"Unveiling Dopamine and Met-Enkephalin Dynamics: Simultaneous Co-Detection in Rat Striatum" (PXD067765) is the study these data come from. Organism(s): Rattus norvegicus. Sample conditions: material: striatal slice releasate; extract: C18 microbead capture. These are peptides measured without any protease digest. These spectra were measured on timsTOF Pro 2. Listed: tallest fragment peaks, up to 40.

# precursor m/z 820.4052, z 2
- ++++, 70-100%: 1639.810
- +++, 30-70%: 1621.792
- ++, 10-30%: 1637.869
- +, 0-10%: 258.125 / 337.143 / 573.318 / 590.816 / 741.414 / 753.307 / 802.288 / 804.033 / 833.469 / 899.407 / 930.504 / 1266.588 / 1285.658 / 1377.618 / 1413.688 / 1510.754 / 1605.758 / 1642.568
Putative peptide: EPQESEAKPAPTEVK (strong)
Mods: none
Chemical formula: C70H114N18O27
Calculated monoisotopic mass: 1638.8101 Da
Precursor error: -8.7 ppm
Intensity explained: 66%
Protein match: Neural cell adhesion molecule 1 (Ncam1, P13596)
Protein's organism: Rattus norvegicus
Order not fixed by the main ion series: E4-K8, P9-A10, P11-K15
Marked peaks:
  1639.810 parent
  741.414 y7
  1510.754 y14
  573.318 y5
  753.307 b7-H2O
  899.407 b8
  1285.658 y12
  1413.688 y13
  1377.618 b13-NH3
  337.143 b3-H2O